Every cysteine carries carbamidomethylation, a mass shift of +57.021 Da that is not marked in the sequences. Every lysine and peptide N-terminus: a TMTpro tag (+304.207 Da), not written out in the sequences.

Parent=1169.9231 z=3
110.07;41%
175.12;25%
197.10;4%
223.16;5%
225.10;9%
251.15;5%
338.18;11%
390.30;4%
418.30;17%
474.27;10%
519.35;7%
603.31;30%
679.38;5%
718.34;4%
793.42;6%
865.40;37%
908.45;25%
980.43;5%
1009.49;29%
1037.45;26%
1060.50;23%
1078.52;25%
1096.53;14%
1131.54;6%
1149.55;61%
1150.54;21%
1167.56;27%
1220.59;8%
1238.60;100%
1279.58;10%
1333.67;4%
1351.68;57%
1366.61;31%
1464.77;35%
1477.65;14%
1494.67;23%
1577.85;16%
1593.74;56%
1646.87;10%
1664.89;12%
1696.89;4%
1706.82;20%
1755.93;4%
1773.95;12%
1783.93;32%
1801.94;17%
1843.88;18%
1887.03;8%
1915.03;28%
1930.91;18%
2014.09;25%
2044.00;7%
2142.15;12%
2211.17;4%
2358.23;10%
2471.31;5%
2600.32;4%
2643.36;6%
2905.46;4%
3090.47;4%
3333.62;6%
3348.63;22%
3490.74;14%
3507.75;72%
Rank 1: LTCNDTSAALLISHIVQSEIGDFDEALDR (confidence 99%)
Modified residues: only the fixed ones | Formula: C144[13C]7H244N38[15N]2O53S | Calculated mass: 3506.7524 Da | Intensity explained: 94% | Cleavages seen: 26 of 28 | Protein's organism: Rattus norvegicus | Measured neutral mass: 3506.747 Da
What each peak is: {"y1+": 175.12, "y4+": 474.27, "y5+": 603.31, "y6+": 718.34, "y7+": 865.40, "y8+": 980.43, "y9+": 1037.45, "y10+": 1150.54, "y11+": 1279.58, "y12+": 1366.61, "y13+": 1494.67, "y14+": 1593.74, "y15+": 1706.82, "y16+": 1843.88, "y17+": 1930.91, "y18+": 2044.00, "y24+": 2600.32, "y28+": 3090.47, "b1+": 418.30, "b2+": 519.35, "b3+": 679.38, "b4+": 793.42, "b5+": 908.45, "b6+": 1009.49, "b7+": 1096.53, "b8+": 1167.56, "b9+": 1238.60, "b10+": 1351.68, "b11+": 1464.77, "b12+": 1577.85, "b13+": 1664.89, "b14+": 1801.94, "b15+": 1915.03, "b16+": 2014.09, "b17+": 2142.15, "b19+": 2358.23, "b20+": 2471.31, "b22+": 2643.36, "b24+": 2905.46, "b28+": 3333.62, "y13-NH3+": 1477.65, "b7-H2O+": 1078.52, "b8-H2O+": 1149.55, "b9-H2O+": 1220.59, "b10-H2O+": 1333.67, "b13-H2O+": 1646.87, "b14-H2O+": 1783.93, "b18-H2O+": 2211.17, "a1+": 390.30, "a14+": 1773.95, "a15+": 1887.03, "precursor+": 3507.75, "internal-SH-CO": 197.10, "internal-HI-CO": 223.16, "internal-SH": 225.10, "internal-HI": 251.15, "internal-ISH": 338.18, "immonium H": 110.07}

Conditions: This one is from Rattus norvegicus. Sample conditions: material: hippocampus; time: young adult (8 weeks old at start); tmt mix: ethanol gavage and water gavage rats; fraction: 24. The protein sample was treated with trypsin for digestion. Measured on Q Exactive HF.